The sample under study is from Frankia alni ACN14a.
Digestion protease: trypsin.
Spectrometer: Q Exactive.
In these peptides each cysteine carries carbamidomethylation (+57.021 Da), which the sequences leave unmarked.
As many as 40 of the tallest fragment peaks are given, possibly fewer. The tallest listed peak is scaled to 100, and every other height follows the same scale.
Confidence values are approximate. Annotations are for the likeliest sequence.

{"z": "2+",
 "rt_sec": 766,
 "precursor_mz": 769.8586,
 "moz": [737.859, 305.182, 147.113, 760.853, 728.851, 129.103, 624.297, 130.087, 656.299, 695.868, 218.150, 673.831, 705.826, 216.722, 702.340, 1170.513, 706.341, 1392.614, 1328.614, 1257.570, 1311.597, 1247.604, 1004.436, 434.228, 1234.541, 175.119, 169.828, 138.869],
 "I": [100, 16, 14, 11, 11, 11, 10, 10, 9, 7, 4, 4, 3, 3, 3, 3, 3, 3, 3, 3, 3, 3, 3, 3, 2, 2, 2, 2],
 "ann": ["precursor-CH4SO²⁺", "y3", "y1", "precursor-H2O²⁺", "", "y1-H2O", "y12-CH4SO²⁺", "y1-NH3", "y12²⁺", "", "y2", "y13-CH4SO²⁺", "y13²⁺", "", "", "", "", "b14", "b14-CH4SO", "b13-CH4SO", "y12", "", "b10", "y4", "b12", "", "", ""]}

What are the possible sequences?
1. AGVGSEEM[Oxidation]RATESAK - secure, 99%

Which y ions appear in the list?
y1, y2, y3, y4, y12 and y13.

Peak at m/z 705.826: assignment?
Ion y13²⁺ is the peak at m/z 705.826: the last 13 residues (VGSEEMRATESAK), charge 2+.